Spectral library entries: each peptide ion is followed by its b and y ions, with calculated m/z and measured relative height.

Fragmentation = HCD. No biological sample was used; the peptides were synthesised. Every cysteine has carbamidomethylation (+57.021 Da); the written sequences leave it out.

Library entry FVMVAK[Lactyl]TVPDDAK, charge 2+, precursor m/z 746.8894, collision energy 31
147.113 : 160 y1
218.150 : 155 y2
247.144 : 868 b2
378.185 : 306 b3
448.204 : 28 y4
473.248 : 69 y8++
477.253 : 98 b4
508.767 : 7 y9++
545.257 : 1000 y5
548.290 : 59 b5
558.301 : 39 y10++
580.805 : 5 b10++
623.821 : 9 y11++
644.325 : 203 y6
673.837 : 15 b12++
745.373 : 289 y7
748.406 : 55 b6
849.454 : 18 b7
945.489 : 263 y8
1016.526 : 318 y9
1115.594 : 206 y10
1246.635 : 123 y11

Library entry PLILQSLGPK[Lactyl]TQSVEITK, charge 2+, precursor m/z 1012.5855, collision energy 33
147.113 : 55 y1
211.144 : 1000 b2
248.160 : 140 y2
324.228 : 723 b3
361.245 : 79 y3
437.312 : 230 b4
490.287 : 137 y4
565.371 : 131 b5
589.356 : 76 y5
601.835 : 24 y10++
652.403 : 96 b6
676.388 : 157 y6
718.411 : 15 b13++
765.487 : 28 b7
804.446 : 70 y7
822.508 : 25 b8
905.494 : 158 y8
1105.610 : 29 y9
1202.663 : 372 y10
1259.684 : 747 y11
1372.768 : 222 y12
1459.800 : 342 y13
1587.859 : 102 y14
1700.943 : 125 y15
1814.027 : 28 y16

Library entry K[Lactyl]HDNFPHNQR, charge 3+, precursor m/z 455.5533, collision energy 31
175.119 : 242 y1
277.643 : 245 y4++
284.130 : 103 b4++
303.178 : 200 y2
326.170 : 760 y5++
338.182 : 754 b2
357.664 : 24 b5++
399.704 : 135 y6++
417.220 : 761 y3
453.209 : 180 b3
456.725 : 121 y7++
474.720 : 102 b7++
514.239 : 417 y8++
531.741 : 27 b8++
554.279 : 685 y4
567.252 : 431 b4
582.768 : 647 y9++
595.771 : 15 b9++
651.332 : 1000 y5
714.321 : 495 b5
798.401 : 70 y6
811.373 : 63 b6
912.443 : 88 y7
948.432 : 2 b7
1027.470 : 76 y8